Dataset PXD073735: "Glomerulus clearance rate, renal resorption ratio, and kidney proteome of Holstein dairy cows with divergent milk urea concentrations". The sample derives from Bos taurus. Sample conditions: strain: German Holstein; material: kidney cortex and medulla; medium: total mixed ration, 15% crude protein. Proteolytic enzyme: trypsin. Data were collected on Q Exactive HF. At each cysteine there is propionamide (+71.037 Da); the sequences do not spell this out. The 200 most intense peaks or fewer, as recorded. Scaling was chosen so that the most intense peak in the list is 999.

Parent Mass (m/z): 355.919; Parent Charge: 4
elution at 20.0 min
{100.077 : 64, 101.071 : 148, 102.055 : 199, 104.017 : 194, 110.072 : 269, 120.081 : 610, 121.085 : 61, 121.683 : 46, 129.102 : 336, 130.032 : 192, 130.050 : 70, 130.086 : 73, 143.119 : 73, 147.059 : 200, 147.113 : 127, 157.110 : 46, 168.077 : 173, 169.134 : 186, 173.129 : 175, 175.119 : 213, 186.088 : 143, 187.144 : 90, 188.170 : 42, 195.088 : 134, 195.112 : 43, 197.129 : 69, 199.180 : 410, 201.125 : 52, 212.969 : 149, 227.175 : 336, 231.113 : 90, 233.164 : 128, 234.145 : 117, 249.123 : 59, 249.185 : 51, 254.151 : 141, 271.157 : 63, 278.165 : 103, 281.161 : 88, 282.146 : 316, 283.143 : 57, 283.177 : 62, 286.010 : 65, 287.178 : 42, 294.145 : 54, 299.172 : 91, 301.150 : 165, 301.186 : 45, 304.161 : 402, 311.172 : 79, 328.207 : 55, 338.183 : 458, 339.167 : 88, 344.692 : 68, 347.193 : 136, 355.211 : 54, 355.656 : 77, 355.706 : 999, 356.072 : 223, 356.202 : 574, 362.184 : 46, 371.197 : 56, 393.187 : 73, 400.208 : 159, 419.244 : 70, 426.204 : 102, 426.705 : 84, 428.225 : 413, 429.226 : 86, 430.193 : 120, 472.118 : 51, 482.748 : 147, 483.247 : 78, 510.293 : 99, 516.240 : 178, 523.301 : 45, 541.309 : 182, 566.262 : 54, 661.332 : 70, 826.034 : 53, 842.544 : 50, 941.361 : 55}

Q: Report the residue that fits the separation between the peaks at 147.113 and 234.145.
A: Here the gap is 87.032, a match for serine (S) with its residue mass of 87.032.

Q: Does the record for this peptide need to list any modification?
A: No, there is none to report.

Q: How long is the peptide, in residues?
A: It contains 12 residues.

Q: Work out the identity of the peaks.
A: immonium E 102.06, immonium H 110.07, immonium F 120.08, immonium F iso1 121.09, y1-H2O 129.10, y1-NH3 130.09, y1 147.11, y2 234.15, y5 2+ 271.16, b3-H2O 283.14, b3 301.15, y6 2+ 344.69, y7-H2O 2+ 400.21, y4 428.23, y4 iso1 429.23, b4 430.19, y5-H2O 523.30, y5 541.31

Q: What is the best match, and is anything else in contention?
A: KGDECEFLGHSK (0.99)

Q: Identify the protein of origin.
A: Elongation factor Tu, mitochondrial (TUFM, P49410), residues 286 to 297.

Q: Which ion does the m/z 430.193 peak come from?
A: For m/z 430.193, the assignment is b4: the first 4 residues (KGDE), charge 1+.